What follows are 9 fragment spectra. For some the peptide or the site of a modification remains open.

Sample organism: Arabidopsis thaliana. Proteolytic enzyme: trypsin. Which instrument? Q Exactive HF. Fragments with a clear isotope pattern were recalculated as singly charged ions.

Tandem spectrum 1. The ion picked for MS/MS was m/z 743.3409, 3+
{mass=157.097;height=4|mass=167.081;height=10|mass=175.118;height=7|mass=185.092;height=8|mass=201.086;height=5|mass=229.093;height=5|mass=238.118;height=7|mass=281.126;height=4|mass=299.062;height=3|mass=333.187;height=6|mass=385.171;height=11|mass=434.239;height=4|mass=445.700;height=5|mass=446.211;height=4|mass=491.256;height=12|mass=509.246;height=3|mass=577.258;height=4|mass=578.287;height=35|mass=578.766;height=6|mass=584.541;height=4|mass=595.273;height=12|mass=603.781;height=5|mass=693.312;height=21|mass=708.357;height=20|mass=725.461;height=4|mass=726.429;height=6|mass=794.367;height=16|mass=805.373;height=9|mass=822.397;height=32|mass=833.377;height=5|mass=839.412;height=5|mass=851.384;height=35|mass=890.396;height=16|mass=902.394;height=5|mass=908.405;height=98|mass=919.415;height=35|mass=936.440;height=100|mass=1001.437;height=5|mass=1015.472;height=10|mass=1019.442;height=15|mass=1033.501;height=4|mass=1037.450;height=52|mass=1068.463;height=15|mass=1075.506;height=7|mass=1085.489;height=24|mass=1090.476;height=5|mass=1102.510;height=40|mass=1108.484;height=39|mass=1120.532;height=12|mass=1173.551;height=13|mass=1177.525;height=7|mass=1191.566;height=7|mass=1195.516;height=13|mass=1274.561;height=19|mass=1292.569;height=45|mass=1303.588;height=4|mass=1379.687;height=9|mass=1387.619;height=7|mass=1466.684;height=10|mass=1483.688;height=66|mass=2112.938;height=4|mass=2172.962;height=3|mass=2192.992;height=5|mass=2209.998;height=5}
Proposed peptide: PPPSESINNPSAEGGTDSGTGTR
How sure: very strong
Theoretical neutral mass: 2226.9989 Da
Error: +0.9 ppm
Intensity explained: 78%
Explained peaks: {"b9+": 936.440, "y10+": 908.405, "y11+": 1037.450, "y14+": 1292.569, "b11-H2O+": 1102.510, "y12+": 1108.484, "y9+": 851.384, "y6+": 578.287, "b9-NH3+": 919.415, "b8+": 822.397, "y7+": 693.312, "b7+": 708.357, "y14-H2O+": 1274.561, "y10-H2O+": 890.396, "y8+": 794.367, "y11-H2O+": 1019.442, "y13+": 1195.516, "b12-H2O+": 1173.551, "b6+": 595.273, "b11+": 1120.532, "y5+": 491.256, "int PSAE": 385.171, "b10-H2O+": 1015.472, "int PS-H2O": 167.081, "b8-NH3+": 805.373, "int PS": 185.092, "b12+": 1191.566, "y1+": 175.118, "y3+": 333.187, "int NN": 229.093, "y12-H2O+": 1090.476, "y10-H2O++": 445.700, "int AE": 201.086, "y9-H2O+": 833.377, "int PS-CO": 157.097, "b10+": 1033.501, "y22-H2O+": 2112.938, "b6-H2O+": 577.258, "b13-NH3+": 1303.588, "y4+": 434.239}

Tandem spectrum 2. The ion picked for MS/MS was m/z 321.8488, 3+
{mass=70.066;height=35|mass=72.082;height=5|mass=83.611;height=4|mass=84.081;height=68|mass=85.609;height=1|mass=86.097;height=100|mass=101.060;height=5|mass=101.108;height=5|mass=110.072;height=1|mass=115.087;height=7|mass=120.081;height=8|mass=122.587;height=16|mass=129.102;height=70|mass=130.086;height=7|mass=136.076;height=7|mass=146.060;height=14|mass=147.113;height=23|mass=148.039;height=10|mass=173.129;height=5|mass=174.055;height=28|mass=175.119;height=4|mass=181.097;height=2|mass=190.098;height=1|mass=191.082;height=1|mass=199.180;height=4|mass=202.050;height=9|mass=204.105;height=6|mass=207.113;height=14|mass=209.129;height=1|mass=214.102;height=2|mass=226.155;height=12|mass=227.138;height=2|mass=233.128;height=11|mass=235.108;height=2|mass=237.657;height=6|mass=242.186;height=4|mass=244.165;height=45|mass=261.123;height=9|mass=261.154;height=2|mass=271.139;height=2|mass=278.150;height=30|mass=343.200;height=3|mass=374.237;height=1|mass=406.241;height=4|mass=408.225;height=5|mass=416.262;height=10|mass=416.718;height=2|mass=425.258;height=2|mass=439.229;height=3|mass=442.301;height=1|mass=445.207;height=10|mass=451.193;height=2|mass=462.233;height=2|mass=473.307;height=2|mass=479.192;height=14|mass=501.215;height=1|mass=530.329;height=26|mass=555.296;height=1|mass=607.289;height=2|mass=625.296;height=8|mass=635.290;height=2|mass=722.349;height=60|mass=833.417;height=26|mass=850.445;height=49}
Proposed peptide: LKPYW[Dioxidation]PK
How sure: strong
Theoretical neutral mass: 962.5226 Da
Error: +2.1 ppm
Intensity explained: 71%
Explained peaks: {"imm L/I": 86.097, "y1-H2O+": 129.102, "imm K-NH3": 84.081, "y5+": 722.349, "y6+": 850.445, "y2+": 244.165, "imm P": 70.066, "y6-NH3+": 833.417, "y1+": 147.113, "y2++": 122.587, "int PYW[Dioxidation]": 479.192, "y2-H2O+": 226.155, "int PY-CO": 233.128, "y3-NH3+": 445.207, "int PY": 261.123, "y4+": 625.296, "imm Y": 136.076, "y1-NH3+": 130.086, "imm K": 101.108, "b2+": 242.186, "y3+": 462.233, "y4-H2O+": 607.289, "y2-NH3+": 227.138}

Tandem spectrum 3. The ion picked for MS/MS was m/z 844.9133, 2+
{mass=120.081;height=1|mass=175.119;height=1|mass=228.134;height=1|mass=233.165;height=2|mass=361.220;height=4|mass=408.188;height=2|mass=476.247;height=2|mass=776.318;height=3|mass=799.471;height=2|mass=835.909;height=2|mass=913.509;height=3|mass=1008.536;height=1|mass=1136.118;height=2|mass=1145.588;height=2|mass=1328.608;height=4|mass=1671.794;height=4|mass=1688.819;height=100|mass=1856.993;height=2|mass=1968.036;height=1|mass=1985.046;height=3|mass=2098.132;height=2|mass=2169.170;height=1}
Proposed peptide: FLDQDFSGAALAEFR selected as M+2
How sure: weak
Explained peaks: {"a2+": 233.165, "imm F": 120.081, "y1+": 175.119}

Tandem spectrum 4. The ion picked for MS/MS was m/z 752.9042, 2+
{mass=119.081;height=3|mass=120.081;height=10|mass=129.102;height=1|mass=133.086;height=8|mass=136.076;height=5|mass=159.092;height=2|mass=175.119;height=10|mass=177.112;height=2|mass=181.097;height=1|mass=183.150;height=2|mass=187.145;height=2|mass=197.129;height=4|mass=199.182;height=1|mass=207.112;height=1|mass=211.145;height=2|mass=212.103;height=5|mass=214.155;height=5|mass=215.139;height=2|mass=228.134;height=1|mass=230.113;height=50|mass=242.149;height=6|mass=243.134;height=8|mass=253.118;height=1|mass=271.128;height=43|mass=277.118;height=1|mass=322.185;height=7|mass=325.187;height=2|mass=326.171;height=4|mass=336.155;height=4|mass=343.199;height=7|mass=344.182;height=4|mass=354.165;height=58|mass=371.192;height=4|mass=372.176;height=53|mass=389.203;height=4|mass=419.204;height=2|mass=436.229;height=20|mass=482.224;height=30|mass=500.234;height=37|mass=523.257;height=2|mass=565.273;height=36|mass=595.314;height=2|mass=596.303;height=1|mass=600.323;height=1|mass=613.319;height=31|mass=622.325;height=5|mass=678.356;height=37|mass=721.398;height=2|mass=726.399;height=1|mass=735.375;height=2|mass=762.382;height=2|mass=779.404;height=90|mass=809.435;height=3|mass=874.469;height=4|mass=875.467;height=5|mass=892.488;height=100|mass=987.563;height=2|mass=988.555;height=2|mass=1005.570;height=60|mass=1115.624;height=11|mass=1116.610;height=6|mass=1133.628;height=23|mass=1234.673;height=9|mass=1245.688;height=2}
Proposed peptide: [Formyl]-EITQLLTLENFR
How sure: strong
Theoretical neutral mass: 1503.7933 Da
Error: +0.4 ppm
Intensity explained: 93%
Explained peaks: {"y7+": 892.488, "y6+": 779.404, "y8+": 1005.570, "b3-H2O+": 354.165, "b3+": 372.176, "int TQ": 230.113, "b2+": 271.128, "b4+": 500.234, "y5+": 678.356, "y4+": 565.273, "b5+": 613.319, "b4-H2O+": 482.224, "y9+": 1133.628, "y3+": 436.229, "y9-H2O+": 1115.624, "y1+": 175.119, "imm F": 120.081, "y10+": 1234.673, "a2+": 243.134, "y2+": 322.185, "int ITQ": 343.199, "int QL": 242.149, "y9-NH3+": 1116.610, "int TQ-H2O": 212.103, "int QL-CO": 214.155, "y7-NH3+": 875.467, "y7-H2O+": 874.469, "int IT-H2O": 197.129, "a3+": 344.182, "b7-H2O+": 809.435, "y3-NH3+": 419.204, "int ITQ-H2O": 325.187, "y6-NH3+": 762.382, "y8-H2O+": 987.563, "b5-H2O+": 595.314, "int IT": 215.139, "int IT-CO": 187.145, "b6+": 726.399, "b2-H2O+": 253.118}

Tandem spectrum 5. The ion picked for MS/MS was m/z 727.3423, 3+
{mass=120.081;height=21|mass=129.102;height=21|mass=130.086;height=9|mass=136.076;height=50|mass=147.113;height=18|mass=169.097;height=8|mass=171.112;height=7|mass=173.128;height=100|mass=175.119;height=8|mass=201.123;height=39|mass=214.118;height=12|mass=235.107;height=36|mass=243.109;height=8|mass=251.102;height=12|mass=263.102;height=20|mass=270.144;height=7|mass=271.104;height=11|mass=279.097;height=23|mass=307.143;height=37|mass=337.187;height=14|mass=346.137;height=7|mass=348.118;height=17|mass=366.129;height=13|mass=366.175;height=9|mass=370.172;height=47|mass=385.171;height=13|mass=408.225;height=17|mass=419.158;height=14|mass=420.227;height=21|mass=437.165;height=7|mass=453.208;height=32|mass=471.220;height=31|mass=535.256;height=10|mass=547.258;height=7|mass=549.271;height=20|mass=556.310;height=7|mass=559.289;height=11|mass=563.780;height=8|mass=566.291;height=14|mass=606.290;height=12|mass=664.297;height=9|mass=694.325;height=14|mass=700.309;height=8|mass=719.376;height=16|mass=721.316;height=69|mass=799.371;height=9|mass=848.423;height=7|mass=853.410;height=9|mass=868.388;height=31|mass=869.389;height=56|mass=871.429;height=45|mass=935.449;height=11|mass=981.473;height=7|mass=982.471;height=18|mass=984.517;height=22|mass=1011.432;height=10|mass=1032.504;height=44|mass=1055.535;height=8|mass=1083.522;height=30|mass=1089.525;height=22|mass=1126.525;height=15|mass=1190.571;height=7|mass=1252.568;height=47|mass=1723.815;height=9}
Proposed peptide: GFHGDSVVQQIDMAFGNSNR selected as M+1
How sure: moderate
Explained peaks: {"y11+": 1252.568, "imm F": 120.081, "y6+": 694.325, "y9+": 1011.432, "b8+": 799.371, "y1+": 175.119, "b7+": 700.309, "y5+": 547.258}

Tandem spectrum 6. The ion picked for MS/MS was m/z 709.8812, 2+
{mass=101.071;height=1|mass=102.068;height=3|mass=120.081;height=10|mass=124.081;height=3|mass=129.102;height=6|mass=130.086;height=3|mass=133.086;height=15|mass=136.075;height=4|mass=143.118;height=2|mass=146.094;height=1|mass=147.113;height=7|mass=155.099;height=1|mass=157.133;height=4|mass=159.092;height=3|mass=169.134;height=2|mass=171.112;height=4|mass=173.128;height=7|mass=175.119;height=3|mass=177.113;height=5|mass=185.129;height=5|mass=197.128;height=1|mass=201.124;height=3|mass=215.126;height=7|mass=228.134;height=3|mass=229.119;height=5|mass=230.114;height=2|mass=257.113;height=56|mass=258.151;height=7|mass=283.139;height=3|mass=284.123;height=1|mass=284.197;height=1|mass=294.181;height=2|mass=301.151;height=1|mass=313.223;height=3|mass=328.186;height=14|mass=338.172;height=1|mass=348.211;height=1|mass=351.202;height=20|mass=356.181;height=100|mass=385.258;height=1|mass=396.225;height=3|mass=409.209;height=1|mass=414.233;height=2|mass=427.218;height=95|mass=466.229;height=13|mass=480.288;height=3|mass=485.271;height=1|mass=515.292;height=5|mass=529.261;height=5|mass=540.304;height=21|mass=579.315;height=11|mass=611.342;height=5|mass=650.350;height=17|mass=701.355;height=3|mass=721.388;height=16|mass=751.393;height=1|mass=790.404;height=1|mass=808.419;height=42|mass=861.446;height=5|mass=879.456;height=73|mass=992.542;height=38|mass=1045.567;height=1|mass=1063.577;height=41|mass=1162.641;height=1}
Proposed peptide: [Formyl]-EVVAIASAALDGFK
How sure: strong
Theoretical neutral mass: 1417.7453 Da
Error: +1.8 ppm
Intensity explained: 86%
Explained peaks: {"b3+": 356.181, "b4+": 427.218, "y9+": 879.456, "b2+": 257.113, "y8+": 808.419, "y11+": 1063.577, "y10+": 992.542, "b5+": 540.304, "y3+": 351.202, "y6+": 650.350, "y7+": 721.388, "a3+": 328.186, "y4+": 466.229, "y5+": 579.315, "imm F": 120.081, "y1+": 147.113, "y1-H2O+": 129.102, "b6+": 611.342, "a2+": 229.119, "y9-H2O+": 861.446, "int AI": 185.129, "int VA": 171.112, "int AI-CO": 157.133, "y1-NH3+": 130.086, "int ASA": 230.114, "y2+": 294.181, "int VA-CO": 143.118, "y12+": 1162.641, "y8-H2O+": 790.404, "int ASAA": 301.151, "int VAI": 284.197, "b8-H2O+": 751.393, "y11-H2O+": 1045.567, "b3-H2O+": 338.172, "b4-H2O+": 409.209}

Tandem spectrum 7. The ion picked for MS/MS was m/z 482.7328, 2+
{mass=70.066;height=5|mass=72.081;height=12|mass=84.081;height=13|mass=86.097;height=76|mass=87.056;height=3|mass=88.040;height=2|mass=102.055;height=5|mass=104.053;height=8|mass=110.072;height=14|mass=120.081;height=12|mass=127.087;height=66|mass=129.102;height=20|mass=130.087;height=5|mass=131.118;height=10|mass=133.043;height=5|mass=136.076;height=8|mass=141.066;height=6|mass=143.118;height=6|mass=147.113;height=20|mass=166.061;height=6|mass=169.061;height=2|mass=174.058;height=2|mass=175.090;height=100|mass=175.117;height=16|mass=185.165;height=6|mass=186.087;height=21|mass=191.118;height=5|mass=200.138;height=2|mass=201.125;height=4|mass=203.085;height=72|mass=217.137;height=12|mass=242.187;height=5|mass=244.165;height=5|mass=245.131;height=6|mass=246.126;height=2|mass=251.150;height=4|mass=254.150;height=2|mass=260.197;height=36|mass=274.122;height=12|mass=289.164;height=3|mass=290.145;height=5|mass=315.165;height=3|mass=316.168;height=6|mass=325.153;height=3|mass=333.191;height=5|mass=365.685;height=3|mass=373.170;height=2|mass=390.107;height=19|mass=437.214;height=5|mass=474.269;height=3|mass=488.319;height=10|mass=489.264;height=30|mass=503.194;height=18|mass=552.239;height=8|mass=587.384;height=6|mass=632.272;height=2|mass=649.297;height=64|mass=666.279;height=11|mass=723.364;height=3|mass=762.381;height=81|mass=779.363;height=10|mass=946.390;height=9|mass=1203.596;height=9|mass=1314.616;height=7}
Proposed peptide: AMLC[Carbamidomethyl]GGDIK
How sure: very strong
Theoretical neutral mass: 963.4518 Da
Error: -0.8 ppm
Intensity explained: 64%
Explained peaks: {"a2+": 175.090, "y7+": 762.381, "imm L/I": 86.097, "b2+": 203.085, "y6+": 649.297, "y2+": 260.197, "y5+": 489.264, "y1+": 147.113, "y1-H2O+": 129.102, "int C[Carbamidomethyl]GGD": 390.107, "imm K-NH3": 84.081, "int ML-CO": 217.137, "int LC[Carbamidomethyl]": 274.122, "imm M": 104.053, "b3+": 316.168, "int ML": 245.131, "imm C(cam)": 133.043, "y2-H2O+": 242.187, "y1-NH3+": 130.087, "y6++": 325.153, "y6-NH3+": 632.272, "imm D": 88.040, "int LC[Carbamidomethyl]-CO": 246.126}

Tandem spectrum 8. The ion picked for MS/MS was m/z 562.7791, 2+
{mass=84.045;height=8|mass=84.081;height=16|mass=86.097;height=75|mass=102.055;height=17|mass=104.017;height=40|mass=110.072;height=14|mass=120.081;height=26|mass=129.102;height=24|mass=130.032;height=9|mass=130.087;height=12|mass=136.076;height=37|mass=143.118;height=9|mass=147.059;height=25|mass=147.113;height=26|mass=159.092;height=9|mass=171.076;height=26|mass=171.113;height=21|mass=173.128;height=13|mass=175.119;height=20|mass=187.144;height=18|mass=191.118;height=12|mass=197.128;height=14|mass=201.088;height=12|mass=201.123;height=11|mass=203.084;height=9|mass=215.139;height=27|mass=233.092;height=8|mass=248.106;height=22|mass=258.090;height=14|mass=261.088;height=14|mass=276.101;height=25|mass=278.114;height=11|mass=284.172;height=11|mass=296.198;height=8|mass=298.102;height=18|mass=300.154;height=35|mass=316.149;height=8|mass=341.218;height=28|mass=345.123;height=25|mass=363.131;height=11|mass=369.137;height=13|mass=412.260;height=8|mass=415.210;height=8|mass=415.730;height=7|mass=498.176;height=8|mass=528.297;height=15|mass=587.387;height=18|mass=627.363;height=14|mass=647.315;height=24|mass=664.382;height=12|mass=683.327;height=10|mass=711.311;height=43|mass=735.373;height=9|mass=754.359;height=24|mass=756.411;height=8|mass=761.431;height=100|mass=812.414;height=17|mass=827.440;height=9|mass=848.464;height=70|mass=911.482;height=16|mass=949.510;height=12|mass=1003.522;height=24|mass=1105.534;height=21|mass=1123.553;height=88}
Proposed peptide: EGE[Dehydrated]AEVLMHK
How sure: very weak
Competing matches: E[Dehydrated]GEAEVLMHK (very weak)
Explained peaks (first sequence): {"imm L/I": 86.097, "y1+": 147.113, "y1-H2O+": 129.102, "b3+": 298.102, "a1+": 102.055, "imm K-NH3": 84.081, "y4+": 528.297, "imm H": 110.072, "y5+": 627.363, "b4+": 369.137, "y1-NH3+": 130.087, "y2+": 284.172, "y7+": 827.440, "b5+": 498.176, "imm E-H2O": 84.045, "y3+": 415.210, "y6+": 756.411}

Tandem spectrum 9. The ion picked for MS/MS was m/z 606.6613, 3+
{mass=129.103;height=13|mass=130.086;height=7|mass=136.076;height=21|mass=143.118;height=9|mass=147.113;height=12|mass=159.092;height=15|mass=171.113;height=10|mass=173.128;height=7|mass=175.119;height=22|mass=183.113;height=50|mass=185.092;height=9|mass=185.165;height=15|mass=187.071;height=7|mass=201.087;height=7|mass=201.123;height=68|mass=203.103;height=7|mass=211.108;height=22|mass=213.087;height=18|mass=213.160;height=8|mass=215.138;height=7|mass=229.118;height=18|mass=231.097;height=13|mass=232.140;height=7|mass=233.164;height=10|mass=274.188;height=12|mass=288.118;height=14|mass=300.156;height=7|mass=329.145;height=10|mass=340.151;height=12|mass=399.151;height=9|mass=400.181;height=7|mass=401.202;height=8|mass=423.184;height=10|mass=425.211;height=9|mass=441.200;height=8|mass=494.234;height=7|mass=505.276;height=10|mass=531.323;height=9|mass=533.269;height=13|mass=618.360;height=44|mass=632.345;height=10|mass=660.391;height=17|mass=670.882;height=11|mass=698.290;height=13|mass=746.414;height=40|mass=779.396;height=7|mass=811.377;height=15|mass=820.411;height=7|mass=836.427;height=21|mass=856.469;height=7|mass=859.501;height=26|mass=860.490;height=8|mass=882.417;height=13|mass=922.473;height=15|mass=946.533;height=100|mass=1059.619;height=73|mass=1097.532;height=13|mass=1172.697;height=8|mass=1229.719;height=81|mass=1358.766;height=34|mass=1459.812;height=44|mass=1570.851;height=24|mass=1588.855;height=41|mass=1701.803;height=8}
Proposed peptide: EVETEGLLSLQSDLKR selected as M+1
How sure: very strong
Theoretical neutral mass: 1815.9578 Da
Intensity explained: 64%
Explained peaks: {"y8+": 946.533, "y11+": 1229.719, "y9+": 1059.619, "a2+": 201.123, "y5+": 618.360, "y13+": 1459.812, "y14+": 1588.855, "y6+": 746.414, "y12+": 1358.766, "y7+": 859.501, "y14-H2O+": 1570.851, "b2-H2O+": 211.108, "y1+": 175.119, "b2+": 229.118, "int ET-H2O": 213.087, "int TEG": 288.118, "int ET": 231.097, "b3-H2O+": 340.151, "y12-H2O++": 670.882, "int GL": 171.113, "y4+": 531.323, "int GL-CO": 143.118, "int TEGL": 401.202, "b4-H2O+": 441.200, "y10+": 1172.697, "int ET-CO": 203.103, "int EGL": 300.156, "int EG": 187.071}